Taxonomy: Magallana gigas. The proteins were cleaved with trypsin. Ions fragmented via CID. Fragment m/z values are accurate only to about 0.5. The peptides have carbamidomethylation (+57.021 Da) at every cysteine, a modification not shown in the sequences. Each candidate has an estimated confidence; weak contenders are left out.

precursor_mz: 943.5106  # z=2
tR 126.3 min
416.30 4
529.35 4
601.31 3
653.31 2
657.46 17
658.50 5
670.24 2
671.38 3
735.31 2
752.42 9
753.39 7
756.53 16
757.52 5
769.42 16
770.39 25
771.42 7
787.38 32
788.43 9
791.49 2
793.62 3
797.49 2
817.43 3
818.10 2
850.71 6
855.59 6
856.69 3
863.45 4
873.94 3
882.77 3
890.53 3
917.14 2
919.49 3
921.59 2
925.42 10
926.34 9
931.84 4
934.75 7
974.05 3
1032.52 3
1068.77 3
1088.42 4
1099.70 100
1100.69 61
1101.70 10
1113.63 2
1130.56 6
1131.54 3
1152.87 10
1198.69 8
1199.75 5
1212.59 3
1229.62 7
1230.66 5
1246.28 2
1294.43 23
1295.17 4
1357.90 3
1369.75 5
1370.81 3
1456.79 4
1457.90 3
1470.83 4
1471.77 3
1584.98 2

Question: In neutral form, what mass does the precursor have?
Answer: 1885.007 Da, calculated as (m/z − 1.00728) × 2.

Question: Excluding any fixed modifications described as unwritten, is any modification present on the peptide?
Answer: No, there is none to report.

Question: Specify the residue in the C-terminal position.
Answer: The residue is arginine (R).

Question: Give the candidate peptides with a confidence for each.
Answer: SVDQSGNVPFVVQIIQR [99%]

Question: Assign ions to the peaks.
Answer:
y_3 416.30
y_4 529.35
y_5 657.46
y_5 isotope 658.50
b_7-H2O 670.24
b_7-NH3 671.38
y_6 756.53
y_6 isotope 757.52
b_8-H2O 769.42
b_8-NH3 770.39
b_8-NH3 isotope 771.42
b_8 787.38
b_8 isotope 788.43
y_7 855.59
y_7 isotope 856.69
y_9 1099.70
y_9 isotope 1100.69
b_11-NH3 1113.63
b_11 1130.56
b_11 isotope 1131.54
y_10 1198.69
y_10 isotope 1199.75
b_12-NH3 1212.59
b_12 1229.62
b_12 isotope 1230.66
y_12 1369.75
y_12 isotope 1370.81
y_13 1456.79
y_13 isotope 1457.90
b_14 1470.83
b_14 isotope 1471.77
y_14 1584.98

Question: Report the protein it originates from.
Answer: Calpain catalytic domain-containing protein (A0A8W8M7G9), residues 618 to 634; it is shared, with other genes numbering 1.